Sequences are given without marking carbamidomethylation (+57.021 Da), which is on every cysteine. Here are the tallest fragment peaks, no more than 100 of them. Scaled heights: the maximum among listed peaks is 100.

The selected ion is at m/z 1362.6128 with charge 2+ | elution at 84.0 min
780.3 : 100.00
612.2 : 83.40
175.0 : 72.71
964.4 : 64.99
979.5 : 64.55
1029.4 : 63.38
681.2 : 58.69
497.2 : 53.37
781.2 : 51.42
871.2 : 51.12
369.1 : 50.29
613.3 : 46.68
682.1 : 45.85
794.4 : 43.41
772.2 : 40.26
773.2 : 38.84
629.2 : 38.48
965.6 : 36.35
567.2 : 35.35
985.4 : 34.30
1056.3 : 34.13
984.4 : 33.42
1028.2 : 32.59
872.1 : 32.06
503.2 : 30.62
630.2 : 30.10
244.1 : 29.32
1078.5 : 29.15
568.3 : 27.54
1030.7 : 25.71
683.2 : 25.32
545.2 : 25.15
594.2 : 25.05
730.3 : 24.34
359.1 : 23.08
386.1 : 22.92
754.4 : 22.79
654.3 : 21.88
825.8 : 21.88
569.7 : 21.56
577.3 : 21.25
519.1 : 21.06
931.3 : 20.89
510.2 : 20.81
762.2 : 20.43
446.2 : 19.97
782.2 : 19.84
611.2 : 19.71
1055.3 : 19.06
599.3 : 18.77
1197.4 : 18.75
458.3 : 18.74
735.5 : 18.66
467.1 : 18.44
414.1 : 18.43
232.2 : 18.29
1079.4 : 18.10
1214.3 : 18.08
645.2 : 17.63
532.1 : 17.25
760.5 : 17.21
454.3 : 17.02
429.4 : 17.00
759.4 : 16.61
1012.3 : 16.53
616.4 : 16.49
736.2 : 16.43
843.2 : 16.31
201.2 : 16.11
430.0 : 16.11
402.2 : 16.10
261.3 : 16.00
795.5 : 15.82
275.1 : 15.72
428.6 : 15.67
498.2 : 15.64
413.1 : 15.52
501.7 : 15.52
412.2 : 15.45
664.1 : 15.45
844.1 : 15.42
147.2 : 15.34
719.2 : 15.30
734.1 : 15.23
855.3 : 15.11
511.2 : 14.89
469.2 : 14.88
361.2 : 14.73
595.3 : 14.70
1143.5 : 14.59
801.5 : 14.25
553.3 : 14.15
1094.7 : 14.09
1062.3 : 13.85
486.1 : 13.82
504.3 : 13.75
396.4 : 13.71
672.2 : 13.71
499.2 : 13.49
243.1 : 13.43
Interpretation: [Gln->pyro-Glu]-QAADQDCVLALEDVANPHNLGGMM[Oxidation]R 0.55 / [Gln->pyro-Glu]-QAADQDCVLALEDVANPHNLGGM[Oxidation]MR 0.45
Identified fragments for the leading candidate: 175.0 [y1]; 510.2 [y4]; 567.2 [y5]; 794.4 [y7]; 931.3 [y8]; 369.1 [b4]; 497.2 [b5]; 612.2 [b6]; 772.2 [b7]; 871.2 [b8]; 984.4 [b9]; 1055.3 [b10]; 594.2 [b6-H2O]; 469.2 [a5]; 843.2 [a8]; 498.2 [b5 isotope]; 795.5 [y7 isotope]; 872.1 [b8 isotope]

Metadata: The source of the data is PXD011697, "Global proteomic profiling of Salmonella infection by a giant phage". The origin of the sample is Salmonella phage SPN3US. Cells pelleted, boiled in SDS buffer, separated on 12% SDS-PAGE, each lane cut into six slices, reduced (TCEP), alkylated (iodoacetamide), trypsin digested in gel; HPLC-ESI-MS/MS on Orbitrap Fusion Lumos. Sample details: material: cells; medium: M9CA medium with glucose. The sample was digested using trypsin. The mass spectrometer was Orbitrap Fusion Lumos. The fragment scans are low resolution (about ±0.5 m/z).